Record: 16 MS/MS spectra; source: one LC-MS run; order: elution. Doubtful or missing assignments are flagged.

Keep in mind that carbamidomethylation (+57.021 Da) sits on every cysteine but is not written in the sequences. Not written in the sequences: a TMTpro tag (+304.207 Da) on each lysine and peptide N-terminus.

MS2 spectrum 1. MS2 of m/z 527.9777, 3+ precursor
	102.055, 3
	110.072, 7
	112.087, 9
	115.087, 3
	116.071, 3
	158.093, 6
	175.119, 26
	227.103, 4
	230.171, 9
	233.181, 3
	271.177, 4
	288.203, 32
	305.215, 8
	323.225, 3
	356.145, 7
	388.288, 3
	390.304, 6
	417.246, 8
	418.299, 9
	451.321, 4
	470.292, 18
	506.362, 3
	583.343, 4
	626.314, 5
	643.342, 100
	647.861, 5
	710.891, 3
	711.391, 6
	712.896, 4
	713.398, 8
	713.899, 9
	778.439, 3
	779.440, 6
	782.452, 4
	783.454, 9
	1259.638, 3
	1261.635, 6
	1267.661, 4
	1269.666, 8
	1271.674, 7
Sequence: KSDPEELR
Reliability: favoured
Fragment annotation: y1+ 175.119; y2+ 288.203; y3+ 417.246; y5+ 643.342; b3++ 470.292; b5++ 583.343; b6++ 647.861; y1-NH3+ 158.093; y2-NH3+ 271.177; y5-NH3+ 626.314; int(PE) 227.103; int(PEE) 356.145; E immonium 102.055; R-NH3 immonium 112.087; cleaved tag 305.215

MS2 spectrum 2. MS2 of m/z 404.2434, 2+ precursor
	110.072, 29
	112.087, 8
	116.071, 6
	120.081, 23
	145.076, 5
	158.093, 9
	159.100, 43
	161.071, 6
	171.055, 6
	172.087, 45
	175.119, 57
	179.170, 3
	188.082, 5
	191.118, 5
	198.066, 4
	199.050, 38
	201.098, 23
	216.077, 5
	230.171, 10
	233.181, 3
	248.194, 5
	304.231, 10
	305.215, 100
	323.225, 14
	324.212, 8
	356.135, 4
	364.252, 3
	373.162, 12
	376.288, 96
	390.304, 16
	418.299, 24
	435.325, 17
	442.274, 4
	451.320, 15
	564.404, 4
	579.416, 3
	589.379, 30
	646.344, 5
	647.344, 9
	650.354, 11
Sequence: unknown

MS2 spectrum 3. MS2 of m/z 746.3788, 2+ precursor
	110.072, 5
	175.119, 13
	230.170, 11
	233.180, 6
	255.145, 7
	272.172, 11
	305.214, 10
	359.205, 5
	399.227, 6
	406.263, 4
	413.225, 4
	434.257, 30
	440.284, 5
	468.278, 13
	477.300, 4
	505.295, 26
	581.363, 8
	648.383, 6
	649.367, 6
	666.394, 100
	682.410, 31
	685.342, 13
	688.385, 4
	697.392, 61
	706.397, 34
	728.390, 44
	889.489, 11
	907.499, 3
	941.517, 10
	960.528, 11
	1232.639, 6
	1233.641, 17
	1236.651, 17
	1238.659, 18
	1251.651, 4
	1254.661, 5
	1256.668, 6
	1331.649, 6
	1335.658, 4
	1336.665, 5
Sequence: not identified

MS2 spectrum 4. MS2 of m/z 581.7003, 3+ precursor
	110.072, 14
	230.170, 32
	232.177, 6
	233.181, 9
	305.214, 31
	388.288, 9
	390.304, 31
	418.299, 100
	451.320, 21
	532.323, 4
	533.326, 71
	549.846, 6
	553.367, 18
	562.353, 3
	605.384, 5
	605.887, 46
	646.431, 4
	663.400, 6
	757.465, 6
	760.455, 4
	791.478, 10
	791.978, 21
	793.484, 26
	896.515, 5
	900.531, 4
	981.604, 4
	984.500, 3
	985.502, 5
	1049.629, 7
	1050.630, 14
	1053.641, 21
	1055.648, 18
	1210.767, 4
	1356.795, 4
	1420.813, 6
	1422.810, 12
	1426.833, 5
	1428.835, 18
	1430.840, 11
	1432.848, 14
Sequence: LDPTKEK
Reliability: uncertain
Fragment annotation: y1+ 451.320; y5+ 1210.767; y5++ 605.887; y6++ 663.400; b1+ 418.299; b2+ 533.326; y2-H2O+ 562.353; a1+ 390.304; int(PTKE) 760.455; cleaved tag 305.214

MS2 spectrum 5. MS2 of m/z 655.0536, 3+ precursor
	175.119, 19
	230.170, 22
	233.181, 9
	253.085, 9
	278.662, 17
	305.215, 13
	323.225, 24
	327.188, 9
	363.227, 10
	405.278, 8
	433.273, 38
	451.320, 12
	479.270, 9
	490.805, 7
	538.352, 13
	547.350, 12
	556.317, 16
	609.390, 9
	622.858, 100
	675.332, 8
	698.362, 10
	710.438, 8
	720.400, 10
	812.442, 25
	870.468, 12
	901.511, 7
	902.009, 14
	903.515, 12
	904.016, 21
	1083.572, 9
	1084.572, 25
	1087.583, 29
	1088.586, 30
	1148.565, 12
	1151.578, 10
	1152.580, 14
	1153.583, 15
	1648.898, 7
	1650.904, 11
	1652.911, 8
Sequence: none found

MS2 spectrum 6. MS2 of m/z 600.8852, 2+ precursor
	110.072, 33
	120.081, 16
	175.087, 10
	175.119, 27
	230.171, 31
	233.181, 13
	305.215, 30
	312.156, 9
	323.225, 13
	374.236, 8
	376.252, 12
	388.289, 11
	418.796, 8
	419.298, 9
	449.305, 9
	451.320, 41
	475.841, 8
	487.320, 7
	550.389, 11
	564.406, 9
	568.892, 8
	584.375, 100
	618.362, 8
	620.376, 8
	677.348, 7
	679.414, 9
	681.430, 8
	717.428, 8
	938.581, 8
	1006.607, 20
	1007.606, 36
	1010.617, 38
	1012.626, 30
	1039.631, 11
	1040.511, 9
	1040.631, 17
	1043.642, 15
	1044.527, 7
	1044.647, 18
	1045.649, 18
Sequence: no reliable match

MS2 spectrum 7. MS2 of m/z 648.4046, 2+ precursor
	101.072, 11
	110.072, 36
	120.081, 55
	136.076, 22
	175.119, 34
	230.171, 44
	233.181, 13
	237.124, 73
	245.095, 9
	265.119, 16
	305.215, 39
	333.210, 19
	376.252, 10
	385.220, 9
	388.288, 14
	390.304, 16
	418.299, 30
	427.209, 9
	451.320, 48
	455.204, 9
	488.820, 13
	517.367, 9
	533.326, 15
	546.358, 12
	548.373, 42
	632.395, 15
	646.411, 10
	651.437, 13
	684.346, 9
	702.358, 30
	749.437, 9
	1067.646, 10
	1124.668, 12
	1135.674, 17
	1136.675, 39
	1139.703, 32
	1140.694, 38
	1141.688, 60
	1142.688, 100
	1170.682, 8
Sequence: not identified

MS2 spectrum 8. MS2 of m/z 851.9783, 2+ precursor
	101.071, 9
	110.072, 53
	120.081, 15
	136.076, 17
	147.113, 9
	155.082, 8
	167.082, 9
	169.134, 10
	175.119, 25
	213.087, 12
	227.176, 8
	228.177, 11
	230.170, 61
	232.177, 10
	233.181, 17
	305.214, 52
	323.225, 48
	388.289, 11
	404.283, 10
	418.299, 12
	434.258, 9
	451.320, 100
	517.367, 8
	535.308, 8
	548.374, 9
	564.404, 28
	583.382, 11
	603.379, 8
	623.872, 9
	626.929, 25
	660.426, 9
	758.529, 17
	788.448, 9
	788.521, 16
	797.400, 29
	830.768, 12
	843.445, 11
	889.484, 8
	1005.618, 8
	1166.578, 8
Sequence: unknown

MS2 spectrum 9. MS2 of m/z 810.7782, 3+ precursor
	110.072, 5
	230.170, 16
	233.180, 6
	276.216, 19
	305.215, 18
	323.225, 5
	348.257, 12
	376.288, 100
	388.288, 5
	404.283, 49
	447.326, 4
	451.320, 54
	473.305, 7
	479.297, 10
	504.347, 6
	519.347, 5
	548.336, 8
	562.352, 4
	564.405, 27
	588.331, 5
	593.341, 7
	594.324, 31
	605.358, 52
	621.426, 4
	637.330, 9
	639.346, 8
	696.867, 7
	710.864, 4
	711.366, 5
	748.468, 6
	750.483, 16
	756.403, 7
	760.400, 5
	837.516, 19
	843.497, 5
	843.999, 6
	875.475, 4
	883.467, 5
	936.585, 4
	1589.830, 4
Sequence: unidentified

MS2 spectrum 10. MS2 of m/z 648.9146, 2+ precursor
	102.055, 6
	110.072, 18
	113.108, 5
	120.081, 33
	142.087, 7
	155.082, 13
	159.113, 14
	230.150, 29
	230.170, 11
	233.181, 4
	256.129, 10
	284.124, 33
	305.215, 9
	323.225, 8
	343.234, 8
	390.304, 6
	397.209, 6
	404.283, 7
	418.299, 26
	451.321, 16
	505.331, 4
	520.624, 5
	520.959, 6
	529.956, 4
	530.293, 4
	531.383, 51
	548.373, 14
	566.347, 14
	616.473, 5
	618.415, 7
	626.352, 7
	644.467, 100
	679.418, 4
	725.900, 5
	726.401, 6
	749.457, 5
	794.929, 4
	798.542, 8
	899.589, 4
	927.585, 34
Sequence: no confident match

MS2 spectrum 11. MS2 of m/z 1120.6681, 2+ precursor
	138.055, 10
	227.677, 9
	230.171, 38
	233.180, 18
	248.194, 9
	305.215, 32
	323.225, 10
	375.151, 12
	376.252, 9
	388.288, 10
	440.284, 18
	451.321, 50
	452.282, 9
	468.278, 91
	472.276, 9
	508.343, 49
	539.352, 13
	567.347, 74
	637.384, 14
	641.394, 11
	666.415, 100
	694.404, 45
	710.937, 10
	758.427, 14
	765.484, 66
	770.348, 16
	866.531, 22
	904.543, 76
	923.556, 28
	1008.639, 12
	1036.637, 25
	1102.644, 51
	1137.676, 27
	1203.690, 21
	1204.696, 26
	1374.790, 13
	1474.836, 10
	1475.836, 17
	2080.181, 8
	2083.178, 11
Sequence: not identified

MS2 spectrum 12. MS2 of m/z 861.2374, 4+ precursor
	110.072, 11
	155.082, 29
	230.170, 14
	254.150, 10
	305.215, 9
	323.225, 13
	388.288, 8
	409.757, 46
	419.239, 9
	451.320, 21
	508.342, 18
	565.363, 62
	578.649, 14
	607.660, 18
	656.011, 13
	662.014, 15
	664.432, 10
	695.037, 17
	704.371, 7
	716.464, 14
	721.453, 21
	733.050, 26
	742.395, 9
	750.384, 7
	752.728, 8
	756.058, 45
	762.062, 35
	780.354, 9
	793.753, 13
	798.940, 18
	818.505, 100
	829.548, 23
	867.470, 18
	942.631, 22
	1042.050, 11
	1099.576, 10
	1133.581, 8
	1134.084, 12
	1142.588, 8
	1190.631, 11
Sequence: no peptide assigned

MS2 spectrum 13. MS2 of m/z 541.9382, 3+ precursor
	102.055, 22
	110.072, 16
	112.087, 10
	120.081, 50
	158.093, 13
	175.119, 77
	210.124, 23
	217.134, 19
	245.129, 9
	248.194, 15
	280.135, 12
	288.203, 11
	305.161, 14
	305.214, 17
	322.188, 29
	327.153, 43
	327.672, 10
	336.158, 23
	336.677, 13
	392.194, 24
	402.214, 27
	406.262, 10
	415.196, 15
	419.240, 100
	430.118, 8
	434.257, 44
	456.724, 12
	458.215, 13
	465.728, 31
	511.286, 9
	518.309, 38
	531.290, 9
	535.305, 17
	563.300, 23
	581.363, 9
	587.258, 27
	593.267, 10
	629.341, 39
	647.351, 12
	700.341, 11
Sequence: no reliable match

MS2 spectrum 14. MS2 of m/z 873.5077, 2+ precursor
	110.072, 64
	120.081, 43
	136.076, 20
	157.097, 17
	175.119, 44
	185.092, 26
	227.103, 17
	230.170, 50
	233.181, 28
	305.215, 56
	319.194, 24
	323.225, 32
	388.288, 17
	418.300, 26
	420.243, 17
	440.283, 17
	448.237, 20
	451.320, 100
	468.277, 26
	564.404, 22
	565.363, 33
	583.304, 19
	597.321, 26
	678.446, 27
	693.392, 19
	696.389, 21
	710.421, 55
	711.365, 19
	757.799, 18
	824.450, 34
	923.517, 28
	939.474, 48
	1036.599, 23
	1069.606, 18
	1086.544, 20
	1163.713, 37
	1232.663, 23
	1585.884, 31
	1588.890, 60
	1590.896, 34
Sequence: YDQLVIPPEVLR
Reliability: probable
Molecular formula: C75[13C]7H133N17[15N]2O22
From protein: Rho GTPase-activating protein 8 (ARHGAP8, P85298)
Protein positions: 182-193
Residues the ladder does not order: P7-L11
Fragment annotation: y1+ 175.119; y6+ 710.421; y10+ 1163.713; b1+ 468.277; b2+ 583.304; b3+ 711.365; b4+ 824.450; b5+ 923.517; b6+ 1036.599; y6-NH3+ 693.392; a1+ 440.283; Y immonium 136.076; cleaved tag 305.215

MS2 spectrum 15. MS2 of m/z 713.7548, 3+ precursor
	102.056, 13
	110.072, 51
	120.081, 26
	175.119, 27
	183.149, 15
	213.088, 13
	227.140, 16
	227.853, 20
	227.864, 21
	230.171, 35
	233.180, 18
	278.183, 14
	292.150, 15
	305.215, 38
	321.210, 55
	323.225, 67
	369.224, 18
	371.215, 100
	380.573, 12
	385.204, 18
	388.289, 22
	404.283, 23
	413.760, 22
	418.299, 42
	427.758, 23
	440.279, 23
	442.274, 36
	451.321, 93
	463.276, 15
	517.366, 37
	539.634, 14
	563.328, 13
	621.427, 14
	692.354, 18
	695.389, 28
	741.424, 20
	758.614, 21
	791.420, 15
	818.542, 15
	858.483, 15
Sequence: no peptide assigned

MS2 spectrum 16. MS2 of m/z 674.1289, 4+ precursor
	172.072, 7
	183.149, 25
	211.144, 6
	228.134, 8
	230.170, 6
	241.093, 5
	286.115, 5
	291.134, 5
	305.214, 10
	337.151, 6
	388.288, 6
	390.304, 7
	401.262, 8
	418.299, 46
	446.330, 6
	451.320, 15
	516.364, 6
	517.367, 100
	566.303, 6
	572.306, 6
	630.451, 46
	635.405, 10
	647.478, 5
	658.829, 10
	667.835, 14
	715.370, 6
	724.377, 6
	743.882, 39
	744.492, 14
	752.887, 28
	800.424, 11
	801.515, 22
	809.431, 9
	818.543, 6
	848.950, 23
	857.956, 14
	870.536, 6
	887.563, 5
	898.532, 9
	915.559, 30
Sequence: not identified

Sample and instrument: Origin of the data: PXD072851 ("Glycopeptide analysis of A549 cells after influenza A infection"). The proteins had been digested by trypsin. The fragmentation method was HCD.